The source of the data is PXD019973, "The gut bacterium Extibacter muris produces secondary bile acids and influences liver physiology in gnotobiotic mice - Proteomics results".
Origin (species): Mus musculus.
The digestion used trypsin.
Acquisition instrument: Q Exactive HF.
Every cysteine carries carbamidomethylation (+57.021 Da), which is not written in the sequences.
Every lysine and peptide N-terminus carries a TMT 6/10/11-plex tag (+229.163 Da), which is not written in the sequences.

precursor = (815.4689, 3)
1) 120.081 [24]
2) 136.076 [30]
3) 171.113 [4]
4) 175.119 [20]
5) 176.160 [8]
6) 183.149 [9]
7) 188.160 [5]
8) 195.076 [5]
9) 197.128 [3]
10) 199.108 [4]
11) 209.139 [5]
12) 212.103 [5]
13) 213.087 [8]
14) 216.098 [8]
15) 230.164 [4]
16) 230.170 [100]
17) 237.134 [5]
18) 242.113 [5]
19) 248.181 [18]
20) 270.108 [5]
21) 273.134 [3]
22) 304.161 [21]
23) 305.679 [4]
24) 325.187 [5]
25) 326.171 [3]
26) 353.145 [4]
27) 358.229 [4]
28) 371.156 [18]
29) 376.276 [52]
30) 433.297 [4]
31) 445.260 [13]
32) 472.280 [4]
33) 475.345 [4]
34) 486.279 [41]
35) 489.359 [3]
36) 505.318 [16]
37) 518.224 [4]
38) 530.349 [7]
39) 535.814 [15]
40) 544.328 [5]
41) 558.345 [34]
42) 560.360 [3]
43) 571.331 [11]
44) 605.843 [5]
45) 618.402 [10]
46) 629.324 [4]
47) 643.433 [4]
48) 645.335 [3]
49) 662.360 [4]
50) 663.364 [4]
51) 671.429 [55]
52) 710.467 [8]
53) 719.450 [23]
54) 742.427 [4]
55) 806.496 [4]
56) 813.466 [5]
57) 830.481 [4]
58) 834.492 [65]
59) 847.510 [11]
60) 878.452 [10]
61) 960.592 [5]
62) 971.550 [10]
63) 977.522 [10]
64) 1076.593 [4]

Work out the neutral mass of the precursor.
Result 2443.385 Da; calc: (m/z − 1.00728) × 3.

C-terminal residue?
K (lysine).

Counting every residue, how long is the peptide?
17 residues in total.

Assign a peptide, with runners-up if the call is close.
QSLIYHVASQQIQTLEK, 99%

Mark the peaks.
230.170 [intact tag]; 834.492 [b5]; 671.429 [b4]; 376.276 [y1]; 486.279 [b6++]; 558.345 [b3]; 136.076 [Y immonium]; 719.450 [y4]; 505.318 [y2]; 535.814 [b7++]; 445.260 [b2]; 847.510 [y5]; 571.331 [b8++]; 618.402 [y3]; 971.550 [b6]; 216.098 [internal-SQ]; 530.349 [a3]; 960.592 [y6]; 605.843 [b9-H2O++]; 209.139 [internal-HV-CO]; 237.134 [internal-HV]; 171.113 [internal-VA]; 806.496 [a5]; 830.481 [y5-NH3]; 643.433 [a4]; 358.229 [b1]

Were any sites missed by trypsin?
No missed cleavages.